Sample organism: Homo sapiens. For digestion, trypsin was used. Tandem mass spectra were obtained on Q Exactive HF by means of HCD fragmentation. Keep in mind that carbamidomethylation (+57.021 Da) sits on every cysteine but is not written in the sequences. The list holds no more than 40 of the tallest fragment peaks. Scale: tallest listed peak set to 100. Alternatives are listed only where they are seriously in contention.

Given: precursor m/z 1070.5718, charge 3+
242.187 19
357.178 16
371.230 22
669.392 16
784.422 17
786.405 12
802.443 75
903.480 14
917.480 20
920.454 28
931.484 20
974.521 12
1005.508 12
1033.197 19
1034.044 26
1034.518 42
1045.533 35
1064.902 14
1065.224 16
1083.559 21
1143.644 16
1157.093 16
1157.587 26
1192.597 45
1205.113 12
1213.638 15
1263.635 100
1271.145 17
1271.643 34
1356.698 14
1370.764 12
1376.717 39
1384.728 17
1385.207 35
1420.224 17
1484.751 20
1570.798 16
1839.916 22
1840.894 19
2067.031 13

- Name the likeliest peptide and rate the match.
  IKEAGGIDLFVGGIGPDGHIAFNEPGSSLVSR, 90%

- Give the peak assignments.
  - b(2), 242.187
- b(3), 371.230
- b(7), 669.392
- b(8), 784.422
- y(8), 802.443
- b(19)^2, 917.480
- y(18)^2, 920.454
- y(9), 931.484
- y(20)^2, 1005.508
- y(10), 1045.533
- y(22)^2, 1083.559
- b(11), 1143.644
- y(23)^2, 1157.093
- y(23)^2 isotope, 1157.587
- y(11), 1192.597
- y(24)-17^2, 1205.113
- y(24)^2, 1213.638
- y(12), 1263.635
- y(25)^2, 1271.145
- y(25)^2 isotope, 1271.643
- b(14), 1370.764
- y(13), 1376.717
- y(29)^2, 1420.224
- y(30)^2, 1484.751
- y(15), 1570.798
- y(18), 1839.916
- y(21), 2067.031